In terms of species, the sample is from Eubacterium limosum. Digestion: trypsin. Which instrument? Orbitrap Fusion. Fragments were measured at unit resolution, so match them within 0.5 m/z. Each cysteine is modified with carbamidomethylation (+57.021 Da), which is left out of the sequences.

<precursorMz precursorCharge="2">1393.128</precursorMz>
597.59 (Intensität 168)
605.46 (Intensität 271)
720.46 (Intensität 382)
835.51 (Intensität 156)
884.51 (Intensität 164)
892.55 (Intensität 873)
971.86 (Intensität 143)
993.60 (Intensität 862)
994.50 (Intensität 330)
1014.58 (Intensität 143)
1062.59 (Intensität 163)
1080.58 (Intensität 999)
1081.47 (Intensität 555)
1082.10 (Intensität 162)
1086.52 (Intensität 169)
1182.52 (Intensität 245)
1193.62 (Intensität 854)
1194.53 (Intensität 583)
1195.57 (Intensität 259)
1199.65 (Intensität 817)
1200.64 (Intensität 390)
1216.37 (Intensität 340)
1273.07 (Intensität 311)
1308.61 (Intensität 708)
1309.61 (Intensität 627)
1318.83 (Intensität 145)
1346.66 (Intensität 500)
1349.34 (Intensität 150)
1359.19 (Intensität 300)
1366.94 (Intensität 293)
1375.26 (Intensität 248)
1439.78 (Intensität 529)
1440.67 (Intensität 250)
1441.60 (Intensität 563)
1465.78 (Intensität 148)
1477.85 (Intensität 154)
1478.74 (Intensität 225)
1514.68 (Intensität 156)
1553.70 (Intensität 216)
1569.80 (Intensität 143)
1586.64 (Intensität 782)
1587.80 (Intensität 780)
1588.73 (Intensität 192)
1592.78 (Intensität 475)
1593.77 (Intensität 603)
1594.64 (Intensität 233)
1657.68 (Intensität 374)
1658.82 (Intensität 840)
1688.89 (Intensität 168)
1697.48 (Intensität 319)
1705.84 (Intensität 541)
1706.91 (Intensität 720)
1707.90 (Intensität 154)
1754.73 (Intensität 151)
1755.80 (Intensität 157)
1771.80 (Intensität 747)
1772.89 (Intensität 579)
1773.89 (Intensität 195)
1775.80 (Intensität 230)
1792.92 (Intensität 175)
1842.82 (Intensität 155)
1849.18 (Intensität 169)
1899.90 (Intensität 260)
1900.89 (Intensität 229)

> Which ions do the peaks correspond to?
- 605.46: y5
- 720.46: y6 +D
- 835.51: y7 +D
- 892.55: y8 +G
- 993.60: y9 +T
- 1080.58: y10 +S
- 1193.62: y11 +L
- 1308.61: y12 +D
- 1439.78: y13 +M
- 1586.64: y14 +F
- 1657.68: y15 +A
- 1771.80: y16 +N
- 1842.82: y17 +A
- 1899.90: y18 +G
- 1216.37: y22++
- 1014.58: b9
- 1199.65: b11 +NA
- 1346.66: b12 +F
- 1477.85: b13 +M
- 1592.78: b14 +D
- 1705.84: b15 +L
- 1792.92: b16 +S
- 1062.59: y10-H2O
- 1569.80: y14-NH3
- 1754.73: y16-NH3
- 1182.52: b11-NH3
- 1688.89: b15-NH3
- 1775.80: b16-NH3
- 994.50: y9 13C
- 1081.47: y10 13C
- 1194.53: y11 13C
- 1200.64: b11 13C
- 1309.61: y12 13C
- 1440.67: y13 13C
- 1587.80: y14 13C
- 1755.80: y16-NH3 13C
- 1772.89: y16 13C
- 1900.89: y18 13C

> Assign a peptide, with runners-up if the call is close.
LQILEECGANAFMDLSTGDDIDAMR
Est. probability: 0.99

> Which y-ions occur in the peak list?
y5, y6, y7, y8, y9, y10, y11, y12, y13, y14, y15, y16, y17, y18 and y22.

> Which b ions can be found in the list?
b9, b11, b12, b13, b14, b15 and b16.

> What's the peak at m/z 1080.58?
The ion observed at m/z 1080.58 is y10. It represents the last 10 residues (STGDDIDAMR), charge 1+.